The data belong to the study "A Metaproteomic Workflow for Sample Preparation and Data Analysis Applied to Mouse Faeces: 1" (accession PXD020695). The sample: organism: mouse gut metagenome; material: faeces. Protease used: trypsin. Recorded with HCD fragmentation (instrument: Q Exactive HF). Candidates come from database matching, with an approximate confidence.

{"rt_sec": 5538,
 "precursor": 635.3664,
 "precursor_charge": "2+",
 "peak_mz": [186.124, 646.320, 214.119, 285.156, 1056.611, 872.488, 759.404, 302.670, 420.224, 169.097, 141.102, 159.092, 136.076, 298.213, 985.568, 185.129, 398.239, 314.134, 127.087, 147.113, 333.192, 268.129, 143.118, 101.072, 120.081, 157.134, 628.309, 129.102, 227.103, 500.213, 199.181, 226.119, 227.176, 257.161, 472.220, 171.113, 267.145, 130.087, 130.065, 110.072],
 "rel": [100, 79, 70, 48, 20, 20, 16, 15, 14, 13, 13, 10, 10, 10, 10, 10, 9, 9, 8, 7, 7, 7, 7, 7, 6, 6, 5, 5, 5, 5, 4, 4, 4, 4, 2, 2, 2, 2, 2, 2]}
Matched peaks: 147.11 -> y1 +K; 333.19 -> y2 +W; 420.22 -> y3 +S; 646.32 -> y5 +PE; 759.40 -> y6 +I; 872.49 -> y7 +L; 985.57 -> y8 +I; 1056.61 -> y9 +A; 214.12 -> b2 +NV; 285.16 -> b3 +A; 398.24 -> b4 +I; 129.10 -> y1-H2O; 130.09 -> y1-NH3; 628.31 -> y5-H2O; 267.15 -> b3-H2O; 268.13 -> b3-NH3; 186.12 -> a2; 257.16 -> a3; 143.12 -> internal VA-CO; 157.13 -> internal AI-CO; 171.11 -> internal VA; 185.13 -> internal AI; 199.18 -> internal IL-CO; 227.10 -> internal PE; 227.18 -> internal IL; 298.21 -> internal AIL; 314.13 -> internal PES; 500.21 -> internal PESW; 159.09 -> W immonium
Rank 1: NVAILIPESWK (0.99)
Mods: none; Calculated monoisotopic mass: 1268.7129 Da; Error: +4.2 ppm; Bonds covered: 8 of 10; Precursor neutral mass: 1268.718 Da; Residues whose order the peaks leave open: N1-V2, P7-E8